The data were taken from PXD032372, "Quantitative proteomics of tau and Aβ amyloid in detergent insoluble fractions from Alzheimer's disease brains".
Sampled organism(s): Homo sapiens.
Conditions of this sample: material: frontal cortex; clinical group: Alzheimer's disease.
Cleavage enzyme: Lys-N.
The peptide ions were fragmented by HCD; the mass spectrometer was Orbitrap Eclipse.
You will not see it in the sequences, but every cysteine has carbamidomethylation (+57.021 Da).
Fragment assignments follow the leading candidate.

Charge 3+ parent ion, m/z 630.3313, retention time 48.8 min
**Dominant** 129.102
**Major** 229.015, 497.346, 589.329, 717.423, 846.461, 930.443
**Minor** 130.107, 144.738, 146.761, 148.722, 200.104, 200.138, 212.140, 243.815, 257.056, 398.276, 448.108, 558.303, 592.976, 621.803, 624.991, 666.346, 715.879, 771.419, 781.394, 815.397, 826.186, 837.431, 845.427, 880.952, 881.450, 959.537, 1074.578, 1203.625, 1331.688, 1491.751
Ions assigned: y(5) at 589.329, y(6) +K at 717.423, y(7) +E at 846.461, y(8) +L at 959.537, y(9) +D at 1074.578, y(10) +E at 1203.625, y(11) +Q at 1331.688, y(11)++ at 666.346, y(12)++ +V at 715.879, y(13)++ +M at 781.394, y(14)++ +Q at 845.427, y(15)++ +A at 880.952, b(2) +KA at 200.138, b(5) +QMV at 558.303, b(7) +QE at 815.397, b(8) +D at 930.443, int(AQ) at 200.104, y(15)++ isotope at 881.450
Candidate: KAQMVQEDLEKTRAEL
Chance of being right: 99%
Modifications: none
Calculated monoisotopic mass: 1887.9724 Da
Precursor mass error: -0.2 ppm
Intensity explained: 48%
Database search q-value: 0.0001
Source protein: Moesin (MSN, P26038)
Residues: 448-463
Order not shown by the fragments: T12-L16